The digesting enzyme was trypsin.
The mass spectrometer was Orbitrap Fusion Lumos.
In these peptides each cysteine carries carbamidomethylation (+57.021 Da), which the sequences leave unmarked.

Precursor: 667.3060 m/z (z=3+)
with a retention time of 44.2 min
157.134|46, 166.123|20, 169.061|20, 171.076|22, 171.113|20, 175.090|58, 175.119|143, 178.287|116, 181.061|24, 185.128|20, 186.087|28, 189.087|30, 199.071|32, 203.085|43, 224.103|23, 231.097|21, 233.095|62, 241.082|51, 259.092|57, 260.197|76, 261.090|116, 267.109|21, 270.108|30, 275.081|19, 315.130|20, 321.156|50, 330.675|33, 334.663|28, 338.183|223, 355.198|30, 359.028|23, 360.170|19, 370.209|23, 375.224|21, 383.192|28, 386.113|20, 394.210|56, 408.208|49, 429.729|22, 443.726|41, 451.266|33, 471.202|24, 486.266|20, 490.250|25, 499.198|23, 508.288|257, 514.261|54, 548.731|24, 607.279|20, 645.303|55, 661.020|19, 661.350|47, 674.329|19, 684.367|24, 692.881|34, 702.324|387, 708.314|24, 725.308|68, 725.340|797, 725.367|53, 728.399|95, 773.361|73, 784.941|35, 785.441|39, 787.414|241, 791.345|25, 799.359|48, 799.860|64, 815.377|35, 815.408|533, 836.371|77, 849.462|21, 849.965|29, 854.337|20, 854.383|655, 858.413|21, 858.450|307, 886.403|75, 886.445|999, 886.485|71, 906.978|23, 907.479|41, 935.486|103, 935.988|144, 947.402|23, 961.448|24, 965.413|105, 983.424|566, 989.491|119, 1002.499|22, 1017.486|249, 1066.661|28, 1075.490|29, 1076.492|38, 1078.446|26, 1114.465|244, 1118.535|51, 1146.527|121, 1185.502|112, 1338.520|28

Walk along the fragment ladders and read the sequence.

Neutral mass 1998.896 Da (precursor m/z 667.3060, 3+).

y fragments, read from the C-terminus, starting with one water and one proton (19.018):
y1 175.119: +156.101 = R
y2 338.183: +163.064 = Y
y3 451.266: +113.083 = L/I
y4 508.288: +57.022 = G
y6 725.340: +217.052 = a gap, perhaps C(+57.02) + G
y7 854.383: +129.043 = E
y8 983.424: +129.041 = E
y9 1114.465: +131.041 = M
y10 1185.502: +71.037 = A
From the final y ion to the full peptide (MH+): 814.40 = a gap of unknown composition

b ladder, read from the N-terminal end, beginning with a proton (1.007):
b ion 514.261: +513.254 = a gap of unknown composition
b ion 645.303: +131.042 = M
b ion 702.324: +57.021 = G
b ion 815.408: +113.084 = L/I
b ion 886.445: +71.037 = A
b ion 1017.486: +131.041 = M
b ion 1146.527: +129.041 = E

Reading, N- to C-terminus: <gap 513.254>MGLAMEE<gap 217.052>GLYR (unresolved stretches are given as masses). L = Leu or Ile.

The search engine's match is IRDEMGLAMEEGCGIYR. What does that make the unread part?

513.254 Da is IRDE, whose residues add up to 513.255.
217.052 Da is GC[+57.0215], whose residues add up to 217.052.
Peptide mass: 1998.896 Da (calculated).

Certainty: 99%
Peak labels: 157.134 [int. LA-CO], 171.113 [int. GL], 175.090 [int. AM-CO], 175.119 [y1], 185.128 [int. LA], 203.085 [int. AM], 231.097 [int. EE-CO], 233.095 [int. EM-CO], 241.082 [int. EE-H2O], 259.092 [int. EE], 261.090 [int. EM], 275.081 [int. GCG], 321.156 [y2-NH3], 334.663 [y5 2+], 338.183 [y2], 408.208 [b7 2+], 443.726 [b8 2+], 451.266 [y3], 486.266 [a4], 508.288 [y4], 514.261 [b4], 548.731 [y9-H2O 2+], 645.303 [b5], 674.329 [a6], 702.324 [b6], 708.314 [y6-NH3], 725.340 [y6], 787.414 [a7], 815.408 [b7], 836.371 [y7-H2O], 854.383 [y7], 858.450 [a8], 886.445 [b8], 965.413 [y8-H2O], 983.424 [y8], 989.491 [a9], 1017.486 [b9], 1114.465 [y9], 1118.535 [a10], 1146.527 [b10], 1185.502 [y10]